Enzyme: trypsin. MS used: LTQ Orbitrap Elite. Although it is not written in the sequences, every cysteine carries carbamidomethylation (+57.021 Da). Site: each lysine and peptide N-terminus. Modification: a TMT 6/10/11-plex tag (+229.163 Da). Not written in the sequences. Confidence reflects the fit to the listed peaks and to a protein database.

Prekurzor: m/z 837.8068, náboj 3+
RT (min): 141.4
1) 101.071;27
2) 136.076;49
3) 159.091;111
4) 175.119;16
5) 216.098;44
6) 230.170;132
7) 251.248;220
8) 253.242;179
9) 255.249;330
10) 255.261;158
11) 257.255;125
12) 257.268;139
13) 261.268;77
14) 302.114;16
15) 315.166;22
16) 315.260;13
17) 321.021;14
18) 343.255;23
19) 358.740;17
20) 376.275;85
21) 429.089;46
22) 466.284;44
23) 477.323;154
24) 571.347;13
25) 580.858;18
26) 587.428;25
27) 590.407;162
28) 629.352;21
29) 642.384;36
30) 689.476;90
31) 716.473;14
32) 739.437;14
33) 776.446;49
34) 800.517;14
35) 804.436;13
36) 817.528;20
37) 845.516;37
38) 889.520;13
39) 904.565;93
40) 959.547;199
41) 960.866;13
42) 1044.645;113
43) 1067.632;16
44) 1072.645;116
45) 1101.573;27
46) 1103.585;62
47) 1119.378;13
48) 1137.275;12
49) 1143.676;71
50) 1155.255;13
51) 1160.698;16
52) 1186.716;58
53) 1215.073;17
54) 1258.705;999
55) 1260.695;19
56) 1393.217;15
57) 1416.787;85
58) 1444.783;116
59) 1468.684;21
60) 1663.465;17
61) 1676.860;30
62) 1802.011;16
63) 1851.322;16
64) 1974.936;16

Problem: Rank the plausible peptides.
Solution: KEENLADWYSQVITK
Probability: 99%

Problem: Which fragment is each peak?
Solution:
b7	1258.705
b4	959.547
y3	590.407
y2	477.323
tag ion	230.170
b5	1072.645
b8	1444.783
a5	1044.645
immonium W	159.091
y6	904.565
y4	689.476
y1	376.275
a8	1416.787
b6	1143.676
immonium Y	136.076
internal SQ	216.098
b3	845.516
b10-H2O	1676.860
immonium Q	101.071
b1	587.428
internal SQV	315.166
y5	817.528
b2²⁺	358.740
y7	1067.632
internal DW	302.114
b2	716.473

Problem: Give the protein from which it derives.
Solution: Bifunctional glutamate/proline--tRNA ligase (A0A3Q2GC26), residues 1074 to 1088.

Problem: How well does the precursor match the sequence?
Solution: Theoretical m/z = 837.8069, thus error = -0.1 ppm.

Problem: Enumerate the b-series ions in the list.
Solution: b1, b2, b3, b4, b5, b6, b7 and b8.

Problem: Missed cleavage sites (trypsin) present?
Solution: Uncut after K1; total 1.